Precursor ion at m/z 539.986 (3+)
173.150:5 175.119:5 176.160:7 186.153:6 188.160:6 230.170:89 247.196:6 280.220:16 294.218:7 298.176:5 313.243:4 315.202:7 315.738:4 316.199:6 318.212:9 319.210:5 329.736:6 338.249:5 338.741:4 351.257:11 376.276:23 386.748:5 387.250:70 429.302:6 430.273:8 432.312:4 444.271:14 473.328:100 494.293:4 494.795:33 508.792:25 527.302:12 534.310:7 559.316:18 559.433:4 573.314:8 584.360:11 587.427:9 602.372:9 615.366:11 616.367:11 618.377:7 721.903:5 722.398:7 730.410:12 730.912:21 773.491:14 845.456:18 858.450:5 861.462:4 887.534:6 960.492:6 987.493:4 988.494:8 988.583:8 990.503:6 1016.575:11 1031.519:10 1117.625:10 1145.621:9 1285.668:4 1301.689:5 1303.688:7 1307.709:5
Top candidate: (+229.16)-K(+229.16)ADNEEPK(+229.16)
Conf.: high
Runners-up: none
Mods: a TMT 6/10/11-plex tag on the N-terminus, a TMT 6/10/11-plex tag on K1 and a TMT 6/10/11-plex tag on K8 | Elemental formula: C62[13C]12H123N14[15N]3O22 | Calculated mass: 1616.9342 Da | Organism: Homo sapiens | Measured neutral mass: 1616.936 Da
Marked peaks:
173.150 5 ?
175.119 5 ?
176.160 7 ?
186.153 6 ?
188.160 6 ?
230.170 89 whole tag
247.196 6 ?
280.220 16 ?
294.218 7 b1++
298.176 5 ?
313.243 4 ?
315.202 7 ?
315.738 4 ?
316.199 6 ?
318.212 9 ?
319.210 5 ?
329.736 6 b2++
338.249 5 ?
338.741 4 ?
351.257 11 ?
376.276 23 y1
386.748 5 ?
387.250 70 b3++
429.302 6 ?
430.273 8 ?
432.312 4 ?
444.271 14 b4++
473.328 100 y2
494.293 4 ?
494.795 33 ?
508.792 25 b5++
527.302 12 ?
534.310 7 precursor-NH3+++
559.316 18 ?
559.433 4 a1
573.314 8 b6++
584.360 11 y3-H2O
587.427 9 b1
602.372 9 y3
615.366 11 ?
616.367 11 ?
618.377 7 ?
721.903 5 ?
722.398 7 ?
730.410 12 ?
730.912 21 ?
773.491 14 b3
845.456 18 y5
858.450 5 ?
861.462 4 ?
887.534 6 b4
960.492 6 y6
987.493 4 ?
988.494 8 ?
988.583 8 a5
990.503 6 ?
1016.575 11 b5
1031.519 10 y7
1117.625 10 a6
1145.621 9 b6
1285.668 4 ?
1301.689 5 ?
1303.688 7 ?
1307.709 5 ?

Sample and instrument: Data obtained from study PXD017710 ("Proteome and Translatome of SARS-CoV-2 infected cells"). The sample was sourced from Homo sapiens. Sample details: run type: fraction series; material: cells; fraction: 3. For digestion, trypsin was used. The mass spectrometer used was Q Exactive HF, with HCD as the fragmentation method.